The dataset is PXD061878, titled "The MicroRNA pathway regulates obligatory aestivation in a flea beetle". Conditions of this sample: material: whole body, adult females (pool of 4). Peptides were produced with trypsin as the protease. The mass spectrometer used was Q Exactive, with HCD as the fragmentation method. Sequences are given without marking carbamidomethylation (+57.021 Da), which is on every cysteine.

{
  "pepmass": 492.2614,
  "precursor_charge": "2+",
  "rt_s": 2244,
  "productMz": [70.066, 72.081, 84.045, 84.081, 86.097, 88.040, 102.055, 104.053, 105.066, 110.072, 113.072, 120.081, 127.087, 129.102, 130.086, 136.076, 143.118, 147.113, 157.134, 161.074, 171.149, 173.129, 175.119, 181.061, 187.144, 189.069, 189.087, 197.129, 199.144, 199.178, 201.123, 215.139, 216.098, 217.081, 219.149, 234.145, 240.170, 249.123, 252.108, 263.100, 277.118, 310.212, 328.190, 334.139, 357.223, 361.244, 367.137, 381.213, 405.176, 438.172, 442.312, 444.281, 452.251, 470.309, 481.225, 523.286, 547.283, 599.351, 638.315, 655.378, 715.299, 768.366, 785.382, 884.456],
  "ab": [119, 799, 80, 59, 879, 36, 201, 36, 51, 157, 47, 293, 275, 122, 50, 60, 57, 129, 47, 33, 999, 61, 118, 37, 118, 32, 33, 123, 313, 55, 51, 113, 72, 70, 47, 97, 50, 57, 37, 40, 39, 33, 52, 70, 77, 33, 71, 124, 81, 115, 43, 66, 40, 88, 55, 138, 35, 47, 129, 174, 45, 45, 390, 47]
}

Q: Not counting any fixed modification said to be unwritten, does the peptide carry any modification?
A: No, there is none to report.

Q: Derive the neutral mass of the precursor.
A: The neutral mass is 982.508 Da, from (m/z − 1.00728) × 2.

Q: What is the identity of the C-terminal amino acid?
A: Lysine (K)

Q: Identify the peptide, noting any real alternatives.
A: {"VVFDAAFSK": "confident"}

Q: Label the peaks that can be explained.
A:
171.149  a2+
72.081  V immonium
785.382  y7+
199.144  b2+
120.081  F immonium
523.286  y5+
147.113  y1+
638.315  y6+
381.213  y3+
129.102  y1-H2O+
234.145  y2+
405.176  int(FDAA)
334.139  int(FDA)
84.081  K-NH3 immonium
130.086  y1-NH3+
884.456  y8+
263.100  int(FD)
452.251  y4+
88.040  D immonium

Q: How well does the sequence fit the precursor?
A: m/z (calc) = 492.2635; error = -4.2 ppm.

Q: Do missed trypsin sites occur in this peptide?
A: No missed sites.

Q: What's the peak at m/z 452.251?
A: The signal at m/z 452.251 corresponds to y4+, namely the last 4 residues (AFSK), charge 1+.

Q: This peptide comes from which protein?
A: non-specific serine/threonine protein kinase (PSYICH_LOCUS4557, A0A9P0CR31), residues 1622 to 1630.